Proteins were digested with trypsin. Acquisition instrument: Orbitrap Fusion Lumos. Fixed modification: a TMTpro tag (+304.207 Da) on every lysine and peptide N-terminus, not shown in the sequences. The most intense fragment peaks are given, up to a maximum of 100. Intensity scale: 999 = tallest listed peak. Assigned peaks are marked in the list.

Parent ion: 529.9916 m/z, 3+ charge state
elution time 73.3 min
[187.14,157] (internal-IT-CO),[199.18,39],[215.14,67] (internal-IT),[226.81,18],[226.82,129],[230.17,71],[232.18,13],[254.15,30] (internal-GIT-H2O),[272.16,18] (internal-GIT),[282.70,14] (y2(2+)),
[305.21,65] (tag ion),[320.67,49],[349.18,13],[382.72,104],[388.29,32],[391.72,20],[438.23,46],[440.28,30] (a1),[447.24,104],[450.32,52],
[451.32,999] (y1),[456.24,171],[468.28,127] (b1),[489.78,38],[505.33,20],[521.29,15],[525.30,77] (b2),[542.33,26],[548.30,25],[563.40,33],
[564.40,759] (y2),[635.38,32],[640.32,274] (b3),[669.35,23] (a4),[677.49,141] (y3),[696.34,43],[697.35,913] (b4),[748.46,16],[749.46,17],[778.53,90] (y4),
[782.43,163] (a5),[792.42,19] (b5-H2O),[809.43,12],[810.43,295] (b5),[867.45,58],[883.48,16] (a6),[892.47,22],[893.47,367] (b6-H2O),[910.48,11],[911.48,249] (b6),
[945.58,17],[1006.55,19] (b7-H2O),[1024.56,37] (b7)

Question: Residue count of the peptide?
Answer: It contains 9 residues.

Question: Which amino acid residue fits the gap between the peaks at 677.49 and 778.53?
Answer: The residue matching the gap of 101.04 is threonine (T), residue mass 101.05.

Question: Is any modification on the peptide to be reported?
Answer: No, none to report.

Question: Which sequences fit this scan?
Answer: YGDGITLIK
ID confidence: firm